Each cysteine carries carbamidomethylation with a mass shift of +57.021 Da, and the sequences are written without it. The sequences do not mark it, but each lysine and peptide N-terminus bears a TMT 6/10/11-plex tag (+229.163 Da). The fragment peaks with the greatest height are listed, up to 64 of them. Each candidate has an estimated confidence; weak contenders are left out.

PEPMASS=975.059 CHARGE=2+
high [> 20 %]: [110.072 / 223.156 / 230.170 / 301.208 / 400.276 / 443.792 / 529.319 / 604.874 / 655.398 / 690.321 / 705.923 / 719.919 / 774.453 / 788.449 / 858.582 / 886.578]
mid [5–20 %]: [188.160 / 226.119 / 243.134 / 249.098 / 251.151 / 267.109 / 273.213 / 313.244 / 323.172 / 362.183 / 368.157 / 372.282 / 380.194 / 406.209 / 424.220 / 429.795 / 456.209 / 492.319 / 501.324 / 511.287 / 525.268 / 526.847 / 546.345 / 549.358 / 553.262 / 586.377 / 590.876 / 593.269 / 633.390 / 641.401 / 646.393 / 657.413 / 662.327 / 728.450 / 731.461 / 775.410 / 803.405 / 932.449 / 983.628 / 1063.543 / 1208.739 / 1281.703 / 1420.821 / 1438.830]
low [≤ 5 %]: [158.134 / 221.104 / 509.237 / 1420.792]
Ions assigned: 511.287 -> y4; 1063.543 -> y9; 1420.792 -> y10 +K; 301.208 -> b1 +A; 400.276 -> b2 +V; 529.319 -> b3 +E; 886.578 -> b4 +K; 983.628 -> b5 +P; 1208.739 -> b7 +PQ; 604.874 -> b7 2+; 655.398 -> b8 2+ +T; 1438.830 -> b9 +E; 719.919 -> b9 2+; 788.449 -> b10 2+ +H; 243.134 -> y2-H2O; 646.393 -> b8-H2O 2+; 1420.821 -> b9-H2O; 273.213 -> a1; 372.282 -> a2; 501.324 -> a3; 858.582 -> a4; 223.156 -> internal HI-CO; 226.119 -> internal PQ; 249.098 -> internal EH-H2O; 251.151 -> internal HI; 267.109 -> internal EH; 323.172 -> internal PPQ; 362.183 -> internal EHI-H2O; 368.157 -> internal TEH; 380.194 -> internal EHI; 424.220 -> internal PPQT; 456.209 -> internal PQTE; 509.237 -> internal EHIE; 553.262 -> internal PPQTE; 586.377 -> internal VEK; 593.269 -> internal PQTEH; 690.321 -> internal PPQTEH; 110.072 -> Imm-H; 230.170 -> whole tag
Likeliest peptide: AVEKPPQTEHIEL
Est. probability: 99%
Close rivals: none close
PTMs: only the fixed ones
Calculated mass: 1948.1035 Da
Explained intensity: 71%
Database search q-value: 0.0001
Protein match: Liver carboxylesterase 1 (CES1, P23141)
Taxon: Homo sapiens
Observed mass: 1948.103 Da
Order not shown by the fragments: P6-Q7, I11-L13

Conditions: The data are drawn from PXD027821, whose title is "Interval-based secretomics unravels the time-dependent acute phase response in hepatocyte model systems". Biological source: Homo sapiens. Sample conditions: material: secretome (cell culture supernatant). Digestion: trypsin. MS used: Q Exactive.